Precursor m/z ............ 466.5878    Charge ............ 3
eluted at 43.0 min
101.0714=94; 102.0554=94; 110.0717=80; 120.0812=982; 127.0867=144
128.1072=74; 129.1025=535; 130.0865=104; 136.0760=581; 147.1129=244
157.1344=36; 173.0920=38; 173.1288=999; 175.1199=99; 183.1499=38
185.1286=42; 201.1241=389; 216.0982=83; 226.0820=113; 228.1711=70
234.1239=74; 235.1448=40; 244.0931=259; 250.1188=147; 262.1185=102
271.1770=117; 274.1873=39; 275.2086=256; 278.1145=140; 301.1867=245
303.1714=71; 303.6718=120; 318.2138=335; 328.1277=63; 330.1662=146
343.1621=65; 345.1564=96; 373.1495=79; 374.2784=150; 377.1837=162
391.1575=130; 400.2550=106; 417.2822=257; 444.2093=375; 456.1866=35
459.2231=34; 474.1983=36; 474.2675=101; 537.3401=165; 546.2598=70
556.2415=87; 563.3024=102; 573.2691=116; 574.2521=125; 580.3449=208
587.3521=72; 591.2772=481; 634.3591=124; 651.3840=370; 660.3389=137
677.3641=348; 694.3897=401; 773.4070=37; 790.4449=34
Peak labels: 147.1129 y1 +K | 318.2138 y2 +K(+43.01) | 417.2822 y3 +V | 580.3449 y4 +Y | 694.3897 y5 +N | 201.1241 b2 +TV | 330.1662 b3 +E | 444.2093 b4 +N | 591.2772 b5 +F | 129.1025 y1-H2O | 130.0865 y1-NH3 | 301.1867 y2-NH3 | 400.2550 y3-NH3 | 677.3641 y5-NH3 | 790.4449 y6-NH3 | 573.2691 b5-H2O | 574.2521 b5-NH3 | 173.1288 a2 | 216.0982 EN-CO internal | 226.0820 EN-H2O internal | 234.1239 NF-CO internal | 244.0931 EN internal | 250.1188 NY-CO internal | 262.1185 NF internal | 271.1770 VK(+43.01) internal | 278.1145 NY internal | 343.1621 VEN internal | 377.1837 NYV internal | 102.0554 Imm-E | 120.0812 Imm-F | 136.0760 Imm-Y
Best candidate: TVENFLNYVK(+43.01)K
Reliability: 0.90
Monoisotopic mass: 1396.7351 Da | Explained intensity: 73% | Cleavages seen: 9 of 10 | Precursor neutral mass: 1396.742 Da | Residues whose order the peaks leave open: T1-V2

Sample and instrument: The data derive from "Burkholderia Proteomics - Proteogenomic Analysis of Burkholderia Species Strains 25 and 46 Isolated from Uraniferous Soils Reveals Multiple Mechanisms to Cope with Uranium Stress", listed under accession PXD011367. Sample: Burkholderia sp. H5.7(2011). Sample details: strain: SRS-46; genome: SAMN08567954; material: cells; treatment: uranyl nitrate; dose: 1000 µM uranium; time: 1 day; medium: 4 M medium with 0.04% yeast extract. The peptides come from proteins digested with trypsin. Acquisition instrument: Q Exactive.